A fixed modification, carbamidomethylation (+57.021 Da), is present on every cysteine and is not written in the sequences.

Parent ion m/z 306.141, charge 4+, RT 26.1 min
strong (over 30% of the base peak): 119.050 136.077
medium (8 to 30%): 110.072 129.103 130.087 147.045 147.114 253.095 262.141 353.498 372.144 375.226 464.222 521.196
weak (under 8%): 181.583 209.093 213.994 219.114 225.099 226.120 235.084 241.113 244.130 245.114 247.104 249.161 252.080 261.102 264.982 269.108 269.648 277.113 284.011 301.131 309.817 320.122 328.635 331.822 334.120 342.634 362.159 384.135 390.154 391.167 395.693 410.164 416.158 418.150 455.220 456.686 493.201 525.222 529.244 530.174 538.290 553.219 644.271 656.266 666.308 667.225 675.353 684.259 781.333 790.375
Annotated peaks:
147.114  y1
262.141  y2
375.226  y3
538.290  y4
269.648  y4 2+
675.353  y5
790.375  y6
395.693  y6 2+
464.222  y7 2+
309.817  y7 3+
353.498  y8 3+
684.259  b5
342.634  b5 2+
129.103  y1-H2O
130.087  y1-NH3
244.130  y2-H2O
245.114  y2-NH3
455.220  y7-H2O 2+
656.266  a5
225.099  int(HD-CO)
241.113  int(MH-CO)
253.095  int(HD)
269.108  int(MH)
301.131  int(HY)
384.135  int(MHD)
390.154  int(HDH)
416.158  int(DHY)
521.196  int(MHDH)
529.244  int(DHYL)
553.219  int(HDHY)
110.072  imm H
136.077  imm Y
Possible peptides:
1) YMHDHYLDK - confident, 99%
Elemental formula: C55H76N14O16S
Matched intensity: 67%
Bond coverage: 8 of 8
Measured neutral mass: 1220.535 Da
Order not fixed by the main ion series: none

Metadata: The specimen is from Homo sapiens. For digestion, trypsin was used. The fragmentation method was HCD.